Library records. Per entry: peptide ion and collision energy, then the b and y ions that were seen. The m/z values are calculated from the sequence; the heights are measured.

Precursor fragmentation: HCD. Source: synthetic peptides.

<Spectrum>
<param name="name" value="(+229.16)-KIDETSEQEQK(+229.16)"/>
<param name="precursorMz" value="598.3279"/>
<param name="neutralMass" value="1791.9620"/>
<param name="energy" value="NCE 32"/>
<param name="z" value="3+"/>
<masses>252.671 293.692 358.213 376.276 471.349 504.334 586.376 633.377 715.419 761.435 816.466 890.478 903.498 977.510 1032.541</masses>
<heights>7 9 9 79 31 100 37 81 51 47 40 12 19 10 26</heights>
<assignment>"y2++" "b3++" "b4++" "y1+" "b2+" "y2+" "b3+" "y3+" "b4+" "y4+" "b5+" "y5+" "b6+" "y6+" "b7+"</assignment>
</Spectrum>

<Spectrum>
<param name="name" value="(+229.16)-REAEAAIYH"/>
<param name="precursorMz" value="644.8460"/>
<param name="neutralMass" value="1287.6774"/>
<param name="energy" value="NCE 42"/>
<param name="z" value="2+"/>
<masses>156.077 319.140 358.200 386.271 393.719 429.238 432.224 485.780 515.314 715.394 786.431 857.468 970.552 1133.615</masses>
<heights>100 21 7 5 11 21 1 7 1 9 11 34 12 3</heights>
<assignment>"y1+" "y2+" "b4++" "b1+" "b5++" "b6++" "y3+" "b7++" "b2+" "b4+" "b5+" "b6+" "b7+" "b8+"</assignment>
</Spectrum>

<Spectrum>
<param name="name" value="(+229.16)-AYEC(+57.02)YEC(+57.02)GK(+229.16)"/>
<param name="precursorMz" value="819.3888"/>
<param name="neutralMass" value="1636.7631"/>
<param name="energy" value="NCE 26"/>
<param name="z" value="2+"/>
<masses>301.207 376.276 433.297 464.271 593.328 669.289 722.370 753.344 885.434 916.407 1045.464 1174.507 1205.480 1337.570</masses>
<heights>63 14 26 37 100 4 25 22 27 17 80 30 15 40</heights>
<assignment>"b1+" "y1+" "y2+" "b2+" "y3+" "y8++" "y4+" "b4+" "y5+" "b5+" "y6+" "y7+" "b7+" "y8+"</assignment>
</Spectrum>

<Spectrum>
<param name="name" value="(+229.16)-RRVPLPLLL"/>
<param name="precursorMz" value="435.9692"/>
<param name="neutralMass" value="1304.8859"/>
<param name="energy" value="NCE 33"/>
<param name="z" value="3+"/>
<masses>132.102 245.186 426.292 460.818 474.819 531.361 587.903</masses>
<heights>15 8 15 1 19 100 25</heights>
<assignment>"y1+" "y2+" "b5++" "y8++" "b6++" "b7++" "b8++"</assignment>
</Spectrum>

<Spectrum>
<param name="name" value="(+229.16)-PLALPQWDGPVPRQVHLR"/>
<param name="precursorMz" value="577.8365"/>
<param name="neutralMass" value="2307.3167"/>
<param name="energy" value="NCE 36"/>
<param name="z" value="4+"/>
<masses>175.119 288.203 425.262 440.307 453.275 511.344 551.336 579.846 624.428 637.360 652.389 730.399 794.429 842.955 849.540 905.543</masses>
<heights>18 2 2 22 4 91 8 100 66 28 4 50 19 20 10 2</heights>
<assignment>"y1+" "y2+" "y3+" "b2+" "y7++" "b3+" "y9++" "y10++" "b4+" "y11++" "y5+" "y12++" "y13++" "y14++" "b6+" "y7+"</assignment>
</Spectrum>

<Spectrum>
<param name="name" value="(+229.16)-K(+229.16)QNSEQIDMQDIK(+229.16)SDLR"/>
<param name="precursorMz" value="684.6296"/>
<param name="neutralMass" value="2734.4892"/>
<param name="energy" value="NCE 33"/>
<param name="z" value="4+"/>
<masses>175.119 288.203 294.218 358.247 415.268 458.784 480.806 490.262 523.306 538.319 587.335 587.428 643.877 667.869 701.391 725.382 749.419 766.911 781.924 816.772 829.530 830.940 845.953 854.466 888.454 910.475 953.991</masses>
<heights>22 100 5 3 5 3 20 2 14 2 16 3 11 22 39 5 3 6 3 73 2 5 3 5 12 2 2</heights>
<assignment>"y1+" "y2+" "b1++" "b2++" "b3++" "b4++" "y6++" "y4+" "b5++" "y7++" "b6++" "b1+" "b7++" "y9++" "b8++" "y10++" "b13+++" "b9++" "y11++" "b15+++" "b3+" "b10++" "y12++" "b16+++" "b11++" "y13++" "y14++"</assignment>
</Spectrum>

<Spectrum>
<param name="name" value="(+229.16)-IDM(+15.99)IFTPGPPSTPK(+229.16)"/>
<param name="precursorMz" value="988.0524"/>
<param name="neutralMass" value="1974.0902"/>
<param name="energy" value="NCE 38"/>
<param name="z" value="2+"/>
<masses>343.254 376.276 458.281 473.328 505.298 574.376 605.317 661.408 718.401 758.461 855.514 865.469 912.535 966.517 1009.588 1110.636 1120.591 1257.704</masses>
<heights>17 13 56 100 2 10 13 3 7 9 21 8 7 8 28 4 2 1</heights>
<assignment>"b1+" "y1+" "b2+" "y2+" "y8++" "y3+" "b3+" "y4+" "b4+" "y5+" "y6+" "b5+" "y7+" "b6+" "y8+" "y9+" "b8+" "y10+"</assignment>
</Spectrum>